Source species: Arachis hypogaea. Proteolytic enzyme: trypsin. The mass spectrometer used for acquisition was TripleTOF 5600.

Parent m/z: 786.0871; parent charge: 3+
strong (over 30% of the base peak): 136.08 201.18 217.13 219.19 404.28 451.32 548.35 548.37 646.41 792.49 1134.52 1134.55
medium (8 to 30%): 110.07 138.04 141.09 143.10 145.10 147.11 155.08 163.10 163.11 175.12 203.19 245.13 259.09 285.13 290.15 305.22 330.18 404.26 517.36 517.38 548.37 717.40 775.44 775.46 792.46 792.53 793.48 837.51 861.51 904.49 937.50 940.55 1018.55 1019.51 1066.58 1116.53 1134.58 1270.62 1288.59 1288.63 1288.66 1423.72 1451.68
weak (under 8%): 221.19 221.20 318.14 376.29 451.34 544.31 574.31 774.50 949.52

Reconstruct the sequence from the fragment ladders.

The 3+ precursor at m/z 786.0871 corresponds to a neutral mass of 2355.239 Da.

y series read C-terminus first; origin at water plus a proton (19.018):
y1 451.32: +432.30 = K(+304.21)
y2 548.37: +97.05 = P
y4 792.49: +244.12 = perhaps F + P, or L/I + M (order unknown)
Last y ion to MH+: 1563.76 = an unread stretch

b fragments, read from the N-terminus, starting with one proton (1.007):
b1 404.28: +403.27 = V with the terminal +304.21
b2 517.36: +113.08 = L/I
b3 646.41: +129.05 = E
b4 775.44: +129.03 = E
b5 904.49: +129.05 = E
b6 1019.51: +115.02 = D
b7 1134.55: +115.04 = D
b9 1288.63: +154.08 = perhaps G + P (order unknown)
b10 1451.68: +163.05 = Y

Given the precursor mass, the b ion at 1451.68 and the y ion at 792.49 break bonds that are 113.08 apart: L/I

These steps get as far as (+304.21)-VLEEEDD[gap 154.08]YL[gap 244.12]PK(+304.21), leaving the gaps open. Each L may be isoleucine.

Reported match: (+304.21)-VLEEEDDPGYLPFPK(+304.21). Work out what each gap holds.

PG accounts for the 154.08 gap (calc. 154.074).
PF accounts for the 244.12 gap (calc. 244.121).
Calculated mass 2355.246 Da; observed 2355.239 Da.

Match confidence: 0.99
Assigned peaks:
| m/z | ion |
|---|---|
| 136.08 | immonium Y |
| 155.08 | int(PG) |
| 217.13 | int(PF-CO) |
| 245.13 | int(PF) |
| 259.09 | int(EE) |
| 318.14 | int(PGY) |
| 376.29 | a1 |
| 404.28 | b1 |
| 451.32 | y1 |
| 517.36 | b2 |
| 548.37 | y2 |
| 646.41 | b3 |
| 775.44 | b4 |
| 775.46 | y4-NH3 |
| 792.49 | y4 |
| 904.49 | b5 |
| 1019.51 | b6 |
| 1116.53 | b7-H2O |
| 1134.55 | b7 |
| 1270.62 | b9-H2O |
| 1288.63 | b9 |
| 1451.68 | b10 |